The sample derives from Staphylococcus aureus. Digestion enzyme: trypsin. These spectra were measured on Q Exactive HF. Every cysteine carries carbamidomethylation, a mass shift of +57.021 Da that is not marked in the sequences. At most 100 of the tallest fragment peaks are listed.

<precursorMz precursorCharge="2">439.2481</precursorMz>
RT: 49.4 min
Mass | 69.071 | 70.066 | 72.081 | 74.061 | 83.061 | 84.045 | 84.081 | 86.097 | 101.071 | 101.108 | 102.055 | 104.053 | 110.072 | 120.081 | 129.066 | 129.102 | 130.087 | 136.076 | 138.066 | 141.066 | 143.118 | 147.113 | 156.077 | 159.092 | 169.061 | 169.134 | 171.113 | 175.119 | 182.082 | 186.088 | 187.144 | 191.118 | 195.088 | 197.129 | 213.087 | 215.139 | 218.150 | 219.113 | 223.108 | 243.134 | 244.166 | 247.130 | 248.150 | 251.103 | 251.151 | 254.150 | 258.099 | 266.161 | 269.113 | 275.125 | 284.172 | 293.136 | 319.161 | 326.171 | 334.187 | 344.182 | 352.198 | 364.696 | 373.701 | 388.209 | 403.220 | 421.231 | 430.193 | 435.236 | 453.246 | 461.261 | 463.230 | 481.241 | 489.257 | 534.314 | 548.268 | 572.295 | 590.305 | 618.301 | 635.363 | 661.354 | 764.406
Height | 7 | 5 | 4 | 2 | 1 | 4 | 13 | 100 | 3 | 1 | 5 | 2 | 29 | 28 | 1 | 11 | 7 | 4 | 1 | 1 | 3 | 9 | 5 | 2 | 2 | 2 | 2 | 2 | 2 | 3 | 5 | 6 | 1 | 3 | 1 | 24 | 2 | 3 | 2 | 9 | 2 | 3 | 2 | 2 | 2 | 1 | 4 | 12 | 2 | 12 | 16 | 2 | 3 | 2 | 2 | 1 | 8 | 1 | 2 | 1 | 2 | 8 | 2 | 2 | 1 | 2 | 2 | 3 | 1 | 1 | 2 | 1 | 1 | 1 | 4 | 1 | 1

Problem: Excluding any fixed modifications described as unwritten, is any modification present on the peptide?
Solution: None to report.

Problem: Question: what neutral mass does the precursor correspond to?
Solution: 876.482 Da, where the mass equals 2 times (m/z − 1.00728).

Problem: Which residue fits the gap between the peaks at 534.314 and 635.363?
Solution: Gap: 101.049 | Match: threonine (T) | Residue mass: 101.048

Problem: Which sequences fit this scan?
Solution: IETIHHK
Assignment confidence: secure

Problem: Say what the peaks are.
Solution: {"74.061": "imm T", "84.045": "imm E-H2O", "84.081": "imm K-NH3", "86.097": "imm L/I", "101.108": "imm K", "102.055": "imm E", "110.072": "imm H", "129.102": "y1-H2O", "130.087": "y1-NH3", "147.113": "y1", "215.139": "a2", "243.134": "b2", "247.130": "internal HH-CO", "251.151": "internal IH", "266.161": "y2-H2O", "275.125": "internal HH", "284.172": "y2", "326.171": "b3-H2O", "334.187": "internal TIH-H2O", "344.182": "b3", "352.198": "internal TIH", "373.701": "y6-H2O^2", "388.209": "internal IHH", "403.220": "y3-H2O", "421.231": "y3", "481.241": "internal ETIH", "489.257": "internal TIHH", "534.314": "y4", "635.363": "y5", "764.406": "y6"}

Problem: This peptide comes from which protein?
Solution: HTH-type transcriptional regulator SarS (sarS, Q7A2Y8), residues 181 to 187.